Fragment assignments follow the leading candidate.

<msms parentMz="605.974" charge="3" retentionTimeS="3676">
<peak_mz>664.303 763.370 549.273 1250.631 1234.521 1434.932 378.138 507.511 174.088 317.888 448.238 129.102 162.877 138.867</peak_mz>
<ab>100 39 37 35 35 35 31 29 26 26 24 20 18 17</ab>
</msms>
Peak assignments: 549.273: y4, 664.303: y5, 763.370: y6, 1250.631: y10, 129.102: y1-H2O, 174.088: a2
ID: NSLNHFLNLVDC[Carbamidomethyl]LEK [90%]
Elemental formula: C79H126N22O25S
Calculated mass: 1814.8985 Da
Backbone bonds with an ion: 4 of 14
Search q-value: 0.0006
Source protein: Recombination protein RecR (recR, P56214)
Measured neutral mass: 1814.900 Da

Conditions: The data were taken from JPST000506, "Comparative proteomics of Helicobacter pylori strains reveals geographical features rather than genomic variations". Protein digestion was performed with trypsin.